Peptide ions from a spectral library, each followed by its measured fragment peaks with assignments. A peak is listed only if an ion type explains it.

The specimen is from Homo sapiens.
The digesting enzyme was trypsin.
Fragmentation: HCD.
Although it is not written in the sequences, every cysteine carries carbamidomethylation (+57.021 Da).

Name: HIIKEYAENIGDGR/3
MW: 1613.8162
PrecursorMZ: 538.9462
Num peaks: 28
136.075 54 imm. Y
158.092 7 y1-NH3
175.118 25 y1
215.113 6 y2-NH3
223.155 66 a2
232.140 100 y2
242.186 8 int IK
251.149 47 b2
302.183 16 b5-H2O^2
346.223 16 b3-H2O
347.167 9 y3
364.233 25 b3
387.162 9 y4-NH3
392.720 9 b6^2
404.187 88 y4
492.760 8 b8^2
517.271 39 y5
603.359 13 b5-H2O
614.287 9 y6-NH3
621.370 7 b5
631.314 48 y6
742.343 6 y7-H2O
743.330 7 y7-NH3
760.356 27 y7
831.392 23 y8
984.510 7 b8
994.454 11 y9
1123.497 10 y10
How sure: very high

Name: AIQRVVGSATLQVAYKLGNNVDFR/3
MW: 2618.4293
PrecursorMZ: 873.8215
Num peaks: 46
136.077 3 imm. Y
175.120 9 y1
292.167 10 int YK
305.163 3 y2-NH3
322.190 100 y2
432.756 3 b9-H2O^2
437.214 4 y3
469.289 8 b4
483.284 24 b10-H2O^2
492.287 18 b10^2
531.792 14 y9^2
539.827 11 b11-H2O^2
540.327 13 b11-H2O^2+i
548.832 5 b11^2
604.357 3 b12-NH3^2
612.859 29 b12^2
648.840 13 y11^2
650.327 3 y5
653.888 4 b13-NH3^2
662.396 20 b13^2
667.430 18 b6
688.912 4 b14-H2O^2
697.912 10 b14^2
764.373 10 y6
811.471 56 b8
821.395 65 y7
867.824 8 precursor-H2O^3
868.147 14 precursor-NH3^3
882.522 15 b9
891.031 8 b17-H2O^2
900.033 32 b17^2
934.481 68 y8
965.559 9 b10-H2O
983.571 30 b10
1062.575 29 y9
1068.660 4 a11
1096.646 27 b11
1141.142 3 b22-NH3^2
1149.638 57 b22^2
1224.704 18 b12
1225.654 34 y10
1279.648 4 y11-NH3
1296.674 29 y11
1323.785 12 b13
1394.814 16 b14
1557.871 11 b15
How sure: very high